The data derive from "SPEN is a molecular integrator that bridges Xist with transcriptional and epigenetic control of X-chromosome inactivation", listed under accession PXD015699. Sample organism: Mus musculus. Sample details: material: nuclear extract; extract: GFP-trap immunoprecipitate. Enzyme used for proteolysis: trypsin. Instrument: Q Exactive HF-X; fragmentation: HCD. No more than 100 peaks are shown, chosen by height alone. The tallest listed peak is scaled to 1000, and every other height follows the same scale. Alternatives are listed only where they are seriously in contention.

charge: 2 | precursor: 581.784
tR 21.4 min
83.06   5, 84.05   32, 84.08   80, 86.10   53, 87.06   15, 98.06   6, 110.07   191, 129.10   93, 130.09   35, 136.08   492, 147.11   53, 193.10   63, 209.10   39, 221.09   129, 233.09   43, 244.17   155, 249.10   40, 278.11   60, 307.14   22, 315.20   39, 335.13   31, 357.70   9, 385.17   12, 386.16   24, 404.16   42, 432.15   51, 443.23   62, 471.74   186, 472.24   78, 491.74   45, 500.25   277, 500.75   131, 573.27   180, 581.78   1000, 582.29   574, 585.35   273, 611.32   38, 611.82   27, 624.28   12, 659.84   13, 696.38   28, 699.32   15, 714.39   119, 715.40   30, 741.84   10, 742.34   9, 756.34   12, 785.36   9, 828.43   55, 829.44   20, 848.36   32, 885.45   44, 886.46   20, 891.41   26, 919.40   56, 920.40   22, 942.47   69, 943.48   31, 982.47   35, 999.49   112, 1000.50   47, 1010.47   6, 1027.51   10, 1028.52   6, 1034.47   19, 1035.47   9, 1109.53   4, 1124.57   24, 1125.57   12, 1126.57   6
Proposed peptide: YGGGNEGGRAPK
P(correct): 99%
Bond coverage: 9 of 11
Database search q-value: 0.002
Observed mass: 1161.553 Da
Cleavage: one end was not made by the enzyme
Residues whose order the peaks leave open: G7-R9
Explained peaks: 84.05 imm E-H2O, 84.08 imm K-NH3, 87.06 imm N, 129.10 y1-H2O, 130.09 y1-NH3, 136.08 imm Y, 147.11 y1, 193.10 a2, 221.09 b2, 244.17 y2, 278.11 b3, 307.14 a4, 315.20 y3, 335.13 b4, 357.70 y7++, 432.15 b5-NH3, 443.23 y9++, 471.74 y10++, 472.24 y10++ isotope, 491.74 y11-NH3++, 500.25 y11++, 500.75 y11++ isotope, 573.27 precursor-NH3++, 581.78 precursor++, 582.29 precursor++ isotope, 585.35 y6, 696.38 y7-H2O, 714.39 y7, 715.40 y7 isotope, 828.43 y8, 829.44 y8 isotope, 848.36 b9, 885.45 y9, 886.46 y9 isotope, 891.41 a10, 919.40 b10, 920.40 b10 isotope, 942.47 y10, 943.48 y10 isotope, 982.47 y11-NH3, 999.49 y11, 1000.50 y11 isotope